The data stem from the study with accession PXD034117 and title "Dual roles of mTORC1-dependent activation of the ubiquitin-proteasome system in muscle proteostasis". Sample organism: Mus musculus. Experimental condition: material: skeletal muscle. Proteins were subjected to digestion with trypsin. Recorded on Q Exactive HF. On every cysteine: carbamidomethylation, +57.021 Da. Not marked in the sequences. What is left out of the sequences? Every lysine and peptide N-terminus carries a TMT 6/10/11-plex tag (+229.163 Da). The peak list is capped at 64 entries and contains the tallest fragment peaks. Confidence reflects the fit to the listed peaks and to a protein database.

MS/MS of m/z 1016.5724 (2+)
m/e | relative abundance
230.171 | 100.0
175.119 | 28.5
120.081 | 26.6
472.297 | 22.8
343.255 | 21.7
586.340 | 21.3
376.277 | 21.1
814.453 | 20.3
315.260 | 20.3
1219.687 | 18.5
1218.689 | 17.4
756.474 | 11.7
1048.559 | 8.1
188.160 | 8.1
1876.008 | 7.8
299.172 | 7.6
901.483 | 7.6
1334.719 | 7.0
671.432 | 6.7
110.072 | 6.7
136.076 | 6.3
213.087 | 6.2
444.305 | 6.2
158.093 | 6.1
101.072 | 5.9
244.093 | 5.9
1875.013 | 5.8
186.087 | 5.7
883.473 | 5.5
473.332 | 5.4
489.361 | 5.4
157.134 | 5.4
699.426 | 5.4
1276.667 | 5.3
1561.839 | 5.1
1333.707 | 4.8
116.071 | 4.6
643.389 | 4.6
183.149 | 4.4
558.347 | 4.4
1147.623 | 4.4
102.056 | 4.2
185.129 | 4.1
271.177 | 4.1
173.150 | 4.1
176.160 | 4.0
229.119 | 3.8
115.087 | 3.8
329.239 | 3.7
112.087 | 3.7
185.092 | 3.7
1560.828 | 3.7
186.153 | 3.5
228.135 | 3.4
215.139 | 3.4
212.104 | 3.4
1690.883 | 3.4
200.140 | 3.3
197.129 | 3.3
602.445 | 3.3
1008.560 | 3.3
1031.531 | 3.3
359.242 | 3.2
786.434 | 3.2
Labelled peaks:
mz,ion
175.119,y(1) +R
359.242,y(3) +AL
643.389,y(6) +GQV
756.474,y(7) +L
1218.689,y(11)
1333.707,y(12) +D
1560.828,y(14) +NI
343.255,b(1) +L
472.297,b(2) +E
586.340,b(3) +N
699.426,b(4) +I
814.453,b(5) +D
901.483,b(6) +S
1048.559,b(7) +F
1147.623,b(8) +V
1276.667,b(9) +E
158.093,y(1)-NH3
271.177,y(2)-NH3
883.473,b(6)-H2O
1031.531,b(7)-NH3
315.260,a(1)
444.305,a(2)
558.347,a(3)
671.432,a(4)
157.134,int(AL-CO)
185.129,int(AL)
186.087,int(GQ)
200.140,int(NI-CO)
228.135,int(NI)
229.119,int(ID)
244.093,int(EN)
299.172,int(LGQ)
101.072,imm Q
102.056,imm E
112.087,imm R-NH3
120.081,imm F
230.171,tag ion
1219.687,y(11) 13C
1334.719,y(12) 13C
1561.839,y(14) 13C
Putative peptide: LENIDSFVELGQVALR [0.99]
Elemental formula: C88[13C]4H151N22[15N]O28 | Calculated mass: 2031.1203 Da | Precursor error: +4.9 ppm | Matched intensity: 78% | Cleavages seen: 12 of 15 | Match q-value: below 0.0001 | Taxon: Mus musculus